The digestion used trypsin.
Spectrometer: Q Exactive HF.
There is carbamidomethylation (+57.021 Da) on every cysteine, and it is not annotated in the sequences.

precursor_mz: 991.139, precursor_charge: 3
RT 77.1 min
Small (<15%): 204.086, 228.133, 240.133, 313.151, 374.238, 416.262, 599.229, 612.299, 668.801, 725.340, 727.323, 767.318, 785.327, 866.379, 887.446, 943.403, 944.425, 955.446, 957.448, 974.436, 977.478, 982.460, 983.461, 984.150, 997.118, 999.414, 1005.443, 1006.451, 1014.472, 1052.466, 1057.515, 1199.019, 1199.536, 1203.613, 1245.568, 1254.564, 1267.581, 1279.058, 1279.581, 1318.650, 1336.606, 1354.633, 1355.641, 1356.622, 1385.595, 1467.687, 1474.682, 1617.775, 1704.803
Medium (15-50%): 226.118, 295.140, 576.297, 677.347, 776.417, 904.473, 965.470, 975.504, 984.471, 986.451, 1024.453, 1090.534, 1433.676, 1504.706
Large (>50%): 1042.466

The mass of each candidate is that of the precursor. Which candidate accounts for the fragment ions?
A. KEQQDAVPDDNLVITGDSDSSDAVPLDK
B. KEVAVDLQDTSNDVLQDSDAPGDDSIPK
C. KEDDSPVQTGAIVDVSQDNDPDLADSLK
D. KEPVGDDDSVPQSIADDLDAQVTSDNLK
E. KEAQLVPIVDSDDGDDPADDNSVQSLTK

D (KEPVGDDDSVPQSIADDLDAQVTSDNLK).

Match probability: 99%
Assigned peaks: 226.118 internal-PQ, 228.133 internal-QV, 240.133 b2-H2O, 295.140 internal-PQS-H2O, 313.151 internal-PQS, 374.238 y3, 576.297 y5, 599.229 internal-PVGDDD, 612.299 internal-PQSIAD, 668.801 b13-H2O^2, 677.347 y6, 725.340 b14-H2O^2, 776.417 y7, 887.446 y8-NH3, 904.473 y8, 943.403 b9, 965.470 y18^2, 975.504 y9, 1014.472 a10, 1024.453 b10-H2O, 1042.466 b10, 1090.534 y10, 1203.613 y11, 1267.581 b12, 1318.650 y12, 1336.606 b13-H2O, 1354.633 b13, 1355.641 b13 13C, 1356.622 b26^2, 1433.676 y13, 1467.687 b14, 1504.706 y14, 1617.775 y15, 1704.803 y16